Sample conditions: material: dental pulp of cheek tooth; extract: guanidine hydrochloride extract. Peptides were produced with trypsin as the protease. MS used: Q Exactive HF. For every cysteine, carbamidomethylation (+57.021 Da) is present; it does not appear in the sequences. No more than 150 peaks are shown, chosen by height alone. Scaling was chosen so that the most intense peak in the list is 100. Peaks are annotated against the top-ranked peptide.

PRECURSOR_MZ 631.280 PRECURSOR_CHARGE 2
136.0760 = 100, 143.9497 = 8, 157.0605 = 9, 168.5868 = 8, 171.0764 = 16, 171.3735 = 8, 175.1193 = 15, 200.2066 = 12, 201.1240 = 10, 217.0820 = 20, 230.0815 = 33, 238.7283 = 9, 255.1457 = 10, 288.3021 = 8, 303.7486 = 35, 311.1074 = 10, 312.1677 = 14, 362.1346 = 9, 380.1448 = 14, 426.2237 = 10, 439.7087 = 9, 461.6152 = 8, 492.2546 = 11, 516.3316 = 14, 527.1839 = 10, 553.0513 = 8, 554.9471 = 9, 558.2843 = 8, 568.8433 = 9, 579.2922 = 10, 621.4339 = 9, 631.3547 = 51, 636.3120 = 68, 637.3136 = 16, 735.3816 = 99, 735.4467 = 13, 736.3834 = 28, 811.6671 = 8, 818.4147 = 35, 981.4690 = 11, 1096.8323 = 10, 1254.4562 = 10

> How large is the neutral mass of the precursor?
(m/z − 1.00728) × 2 = 1260.545 Da.

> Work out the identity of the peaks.
175.1193	y1 +R
492.2546	y4 +YGP
579.2922	y5 +S
636.3120	y6 +G
735.3816	y7 +V
217.0820	b2 +TD
380.1448	b3 +Y
527.1839	b4 +M(ox)
255.1457	y2-NH3
312.1677	y3-NH3
818.4147	y8-CH4SO
362.1346	b3-H2O
311.1074	internal YM(ox)
136.0760	imm(Y)
637.3136	y6 iso1
736.3834	y7 iso1

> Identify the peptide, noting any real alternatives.
TDYM(ox)VGSYGPR
Match probability: 99%

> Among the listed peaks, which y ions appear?
y1, y4, y5, y6 and y7.

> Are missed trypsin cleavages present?
It has none.